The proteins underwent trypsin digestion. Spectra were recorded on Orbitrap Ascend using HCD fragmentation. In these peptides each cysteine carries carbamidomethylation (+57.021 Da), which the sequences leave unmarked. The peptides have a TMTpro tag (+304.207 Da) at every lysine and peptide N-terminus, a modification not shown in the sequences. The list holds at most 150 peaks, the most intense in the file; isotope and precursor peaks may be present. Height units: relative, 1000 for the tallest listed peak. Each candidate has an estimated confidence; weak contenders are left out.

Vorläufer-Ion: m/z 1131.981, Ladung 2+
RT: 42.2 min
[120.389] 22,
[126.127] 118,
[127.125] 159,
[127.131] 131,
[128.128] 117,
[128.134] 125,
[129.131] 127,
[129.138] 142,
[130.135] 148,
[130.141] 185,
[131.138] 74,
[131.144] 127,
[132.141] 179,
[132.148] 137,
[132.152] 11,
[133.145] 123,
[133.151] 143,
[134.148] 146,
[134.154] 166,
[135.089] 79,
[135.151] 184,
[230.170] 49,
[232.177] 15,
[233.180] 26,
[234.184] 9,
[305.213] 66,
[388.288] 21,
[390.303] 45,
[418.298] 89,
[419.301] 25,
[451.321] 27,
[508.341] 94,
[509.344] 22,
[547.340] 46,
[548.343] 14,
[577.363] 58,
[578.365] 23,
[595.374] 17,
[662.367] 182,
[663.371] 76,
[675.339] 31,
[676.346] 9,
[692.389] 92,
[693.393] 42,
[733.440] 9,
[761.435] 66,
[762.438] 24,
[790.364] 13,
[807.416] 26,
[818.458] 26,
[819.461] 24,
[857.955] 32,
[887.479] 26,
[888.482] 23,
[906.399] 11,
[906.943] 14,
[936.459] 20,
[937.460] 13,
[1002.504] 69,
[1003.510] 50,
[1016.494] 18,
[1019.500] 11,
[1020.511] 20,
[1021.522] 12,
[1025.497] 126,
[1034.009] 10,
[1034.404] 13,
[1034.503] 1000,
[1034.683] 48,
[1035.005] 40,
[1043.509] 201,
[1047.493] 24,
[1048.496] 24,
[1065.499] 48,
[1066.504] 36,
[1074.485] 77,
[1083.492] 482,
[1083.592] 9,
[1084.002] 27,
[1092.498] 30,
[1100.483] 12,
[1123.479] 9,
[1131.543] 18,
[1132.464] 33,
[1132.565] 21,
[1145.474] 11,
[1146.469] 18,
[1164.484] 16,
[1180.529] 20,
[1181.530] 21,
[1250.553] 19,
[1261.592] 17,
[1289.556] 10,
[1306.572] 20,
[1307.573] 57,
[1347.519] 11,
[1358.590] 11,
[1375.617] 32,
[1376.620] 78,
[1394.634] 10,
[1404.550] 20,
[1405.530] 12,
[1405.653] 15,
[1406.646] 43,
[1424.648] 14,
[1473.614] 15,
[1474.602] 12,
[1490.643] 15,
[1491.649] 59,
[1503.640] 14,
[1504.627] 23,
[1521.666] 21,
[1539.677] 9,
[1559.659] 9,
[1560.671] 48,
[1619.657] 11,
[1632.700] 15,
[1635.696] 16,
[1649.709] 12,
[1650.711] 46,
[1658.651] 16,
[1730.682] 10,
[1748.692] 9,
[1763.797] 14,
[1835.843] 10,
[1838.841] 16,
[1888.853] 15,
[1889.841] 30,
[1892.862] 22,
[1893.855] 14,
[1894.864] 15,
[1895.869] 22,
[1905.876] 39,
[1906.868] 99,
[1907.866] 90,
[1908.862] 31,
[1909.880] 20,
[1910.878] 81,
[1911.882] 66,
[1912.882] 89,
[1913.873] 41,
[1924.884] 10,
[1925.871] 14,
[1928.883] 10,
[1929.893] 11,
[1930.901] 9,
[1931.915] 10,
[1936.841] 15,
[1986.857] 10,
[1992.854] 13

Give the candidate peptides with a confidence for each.
IEDVGS[+79.9663]DEEDDS[+79.9663]GK
Confidence in the match: 99%

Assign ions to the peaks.
130.141 (reporter ion); 135.151 (reporter ion); 662.367 (b3); 132.141 (reporter ion); 134.154 (reporter ion); 127.125 (reporter ion); 130.135 (reporter ion); 134.148 (reporter ion); 133.151 (reporter ion); 129.138 (reporter ion); 132.148 (reporter ion); 127.131 (reporter ion); 129.131 (reporter ion); 131.144 (reporter ion); 128.134 (reporter ion); 133.145 (reporter ion); 126.127 (reporter ion); 128.128 (reporter ion); 508.341 (y2); 692.389 (y4-H3PO4); 418.298 (b1); 663.371 (b3 M+1); 131.138 (reporter ion); 1002.504 (b7-H3PO4); 761.435 (b4); 305.213 (tag ion); 577.363 (y3-H3PO4); 1003.510 (b7-H3PO4 M+1); 1065.499 (y7-H3PO4); 547.340 (b2); 390.303 (a1); 693.393 (y4-H3PO4 M+1); 1066.504 (y7-H3PO4 M+1); 1375.617 (b10-H3PO4); 675.339 (y3); 451.321 (y1); 807.416 (y5-H3PO4); 818.458 (b5); 887.479 (b6-H3PO4); 419.301 (b1 M+1); 819.461 (b5 M+1); 762.438 (b4 M+1); 888.482 (b6-H3PO4 M+1); 578.365 (y3-H3PO4 M+1); 509.344 (y2 M+1); 1181.530 (y8-H3PO4 M+1); 936.459 (y6-H3PO4); 1404.550 (y10-H3PO4); 1180.529 (y8-H3PO4); 1490.643 (b11-H3PO4); 548.343 (b2 M+1); 790.364 (y4); 937.460 (y6-H3PO4 M+1); 1100.483 (b7); 1145.474 (y7-H2O); 1347.519 (y9-H3PO4); 132.152 (reporter ion); 733.440 (a4); 676.346 (y3 M+1)

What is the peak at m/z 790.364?
What appears at m/z 790.364 is y4, namely the last 4 residues (DSGK), charge 1+.

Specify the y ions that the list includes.
y1, y2, y3 and y4.

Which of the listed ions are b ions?
b1, b2, b3, b4, b5 and b7.

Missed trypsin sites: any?
There are none.